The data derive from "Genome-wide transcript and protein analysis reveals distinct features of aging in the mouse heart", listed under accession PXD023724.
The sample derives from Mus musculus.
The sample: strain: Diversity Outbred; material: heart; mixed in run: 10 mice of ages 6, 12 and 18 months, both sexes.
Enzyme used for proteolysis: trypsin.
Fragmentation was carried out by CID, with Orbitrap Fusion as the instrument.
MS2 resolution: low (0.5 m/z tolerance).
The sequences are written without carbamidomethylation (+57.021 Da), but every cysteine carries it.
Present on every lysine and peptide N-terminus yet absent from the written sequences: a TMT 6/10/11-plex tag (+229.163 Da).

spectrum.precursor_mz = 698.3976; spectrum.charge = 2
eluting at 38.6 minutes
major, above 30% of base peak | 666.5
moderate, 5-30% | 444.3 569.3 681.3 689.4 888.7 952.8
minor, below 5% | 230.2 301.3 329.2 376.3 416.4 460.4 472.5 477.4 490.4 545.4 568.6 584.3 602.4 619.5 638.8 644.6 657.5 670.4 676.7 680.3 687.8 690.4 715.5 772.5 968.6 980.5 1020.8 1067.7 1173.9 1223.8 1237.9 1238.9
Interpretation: VDTGIGM[Oxidation]TK (confidence 99%)
Elemental formula: C54[13C]8H108N12[15N]2O19S
Calculated mass: 1394.7845 Da
Error: -2.8 ppm
Share of listed intensity explained: 32%
Bonds covered: 8 of 8
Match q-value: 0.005
Observed mass: 1394.781 Da
Cleavage: one end was not made by the enzyme
Stretches of unproven order: none
Interpreted peaks: 689.4 (precursor-H2O²⁺), 444.3 (b2), 952.8 (y7), 681.3 (y4), 1067.7 (y8), 301.3 (a1), 376.3 (y1), 715.5 (b5), 477.4 (y2), 545.4 (b3), 329.2 (b1), 602.4 (b4), 772.5 (b6)